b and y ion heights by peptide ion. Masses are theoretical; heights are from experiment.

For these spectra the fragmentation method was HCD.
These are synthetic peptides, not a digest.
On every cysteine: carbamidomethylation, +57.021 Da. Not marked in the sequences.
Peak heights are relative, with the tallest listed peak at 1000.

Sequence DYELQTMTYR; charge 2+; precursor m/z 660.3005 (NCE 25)
[175.119,93] [y1+] | [279.098,673] [b2+] | [338.182,108] [y2+] | [400.192,38] [y6++] |
[408.140,856] [b3+] | [439.230,261] [y3+] | [456.734,37] [y7++] | [521.224,199] [b4+] |
[570.270,261] [y4+] | [602.787,16] [y9++] | [649.283,64] [b5+] | [671.318,799] [y5+] |
[750.330,56] [b6+] | [799.377,1000] [y6+] | [912.461,742] [y7+] | [1041.503,519] [y8+]

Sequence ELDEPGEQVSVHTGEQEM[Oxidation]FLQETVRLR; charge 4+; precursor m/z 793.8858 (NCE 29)
[175.119,45] [y1+] | [243.134,116] [b2+] | [322.714,15] [y5++] | [358.161,100] [b3+] |
[487.203,47] [b4+] | [663.999,41] [y16+++] | [726.032,81] [y18+++] | [759.055,64] [y19+++] |
[783.409,24] [y12++] | [801.741,33] [y20+++] | [844.755,42] [y21+++] | [863.762,138] [y22+++] |
[876.441,88] [y14++] | [896.113,1000] [y23+++] | [926.965,90] [y15++] | [939.128,29] [y24+++] |
[977.470,68] [y25+++] | [995.494,133] [y16++] | [1045.028,46] [y17++] | [1088.544,119] [y18++] |
[1138.079,51] [y19++] | [1202.108,26] [y20++]

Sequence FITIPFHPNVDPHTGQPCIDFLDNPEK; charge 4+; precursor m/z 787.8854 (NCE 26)
[147.113,9] [y1+] | [261.160,298] [b2+] | [358.185,27] [y6++] | [362.207,95] [b3+] |
[373.208,49] [y3+] | [475.292,7] [b4+] | [487.251,78] [y4+] | [602.278,33] [y5+] |
[674.316,82] [y11++] | [715.362,41] [y6+] | [765.023,14] [y20+++] | [810.710,13] [y21+++] |
[862.430,47] [y7+] | [885.909,29] [y15++] | [892.083,359] [y23+++] | [901.455,10] [b16++] |
[929.778,80] [y24+++] | [934.436,1000] [y16++] | [958.462,27] [b25+++] | [963.461,469] [y25+++] |
[977.457,78] [y8+] | [1001.155,30] [y26+++] | [1001.476,55] [b26+++] | [1090.542,24] [y9+] |
[1147.031,133] [y20++] | [1215.561,14] [y21++] | [1337.621,38] [y23++] | [1347.625,122] [y11+] |
[1532.705,14] [y13+] | [1633.753,11] [y14+]

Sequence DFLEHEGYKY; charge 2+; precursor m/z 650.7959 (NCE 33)
[182.081,300] [y1+] | [263.103,1000] [b2+] | [310.176,425] [y2+] | [376.187,203] [b3+] |
[398.685,131] [y6++] | [463.206,60] [y7++] | [473.239,37] [y3+] | [505.229,49] [b4+] |
[519.748,263] [y8++] | [530.261,197] [y4+] | [560.259,36] [b9++] | [593.282,189] [y9++] |
[642.288,417] [b5+] | [659.304,186] [y5+] | [771.331,392] [b6+] | [796.362,631] [y6+] |
[828.352,559] [b7+] | [925.405,534] [y7+] | [991.416,578] [b8+] | [1038.489,384] [y8+] |
[1119.510,73] [b9+]

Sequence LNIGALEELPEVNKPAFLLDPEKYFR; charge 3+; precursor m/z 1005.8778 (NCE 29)
[175.119,70] [y1+] | [228.134,1000] [b2+] | [322.187,26] [y2+] | [341.218,112] [b3+] |
[398.240,73] [b4+] | [420.224,50] [y6++] | [469.277,264] [b5+] | [485.251,69] [y3+] |
[582.361,92] [b6+] | [711.404,64] [b7+] | [748.401,99] [y12++] | [812.448,99] [y13++] |
[839.441,938] [y6+] | [840.446,645] [b8+] | [869.470,99] [y14++] | [918.499,27] [b17++] |
[919.004,70] [y15++] | [953.530,83] [b9+] | [954.468,121] [y7+] | [983.525,42] [y16++] |
[1032.052,872] [y17++] | [1067.552,106] [y8+] | [1088.594,173] [y18++] | [1089.096,541] [b20++] |
[1153.115,154] [y19++] | [1180.636,72] [y9+] | [1217.636,208] [y20++] | [1274.178,153] [y21++] |
[1309.697,36] [y22++] | [1327.704,40] [y10+] | [1338.208,165] [y23++] | [1394.750,49] [y24++] |
[1495.794,336] [y12+] | [1623.889,26] [y13+]

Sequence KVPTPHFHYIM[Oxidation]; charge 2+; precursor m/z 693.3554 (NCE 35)
[166.053,1000] [y1+] | [228.171,138] [b2+] | [279.137,278] [y2+] | [432.197,45] [y6++] |
[442.201,66] [y3+] | [480.723,257] [y7++] | [531.247,28] [y8++] | [579.260,196] [y4+] |
[579.774,104] [y9++] | [863.387,70] [y6+] | [960.440,194] [y7+] | [1158.540,103] [y9+]

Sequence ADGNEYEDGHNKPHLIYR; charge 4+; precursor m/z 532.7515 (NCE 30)
[175.119,77] [y1+] | [187.071,388] [b2+] | [244.093,84] [b3+] | [338.182,28] [y2+] |
[393.224,34] [y9+++] | [399.735,108] [y6++] | [412.232,106] [y10+++] | [450.574,120] [y11+++] |
[451.266,47] [y3+] | [463.782,31] [y7++] | [493.588,237] [y12+++] | [520.804,39] [y8++] |
[547.943,670] [y13+++] | [564.350,44] [y4+] | [589.333,50] [y9++] | [590.957,326] [y14+++] |
[617.844,176] [y10++] | [628.971,182] [y15+++] | [647.978,1000] [y16+++] | [675.357,246] [y11++] |
[686.321,523] [y17+++] | [739.879,317] [y12++] | [798.462,91] [y6+] | [821.410,257] [y13++] |
[885.932,66] [y14++]

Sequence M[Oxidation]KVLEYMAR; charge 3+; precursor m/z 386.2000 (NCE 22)
[175.119,179] [y1+] | [189.102,67] [y3++] | [246.156,708] [y2+] | [270.634,217] [y4++] |
[276.138,58] [b2+] | [309.170,111] [b5++] | [375.206,167] [b3+] | [377.197,1000] [y3+] |
[390.702,34] [b6++] | [441.231,20] [y7++] | [488.290,166] [b4+] | [505.279,99] [y8++] |
[540.260,865] [y4+] | [617.333,392] [b5+] | [669.302,138] [y5+] | [780.396,147] [b6+] |
[782.387,25] [y6+]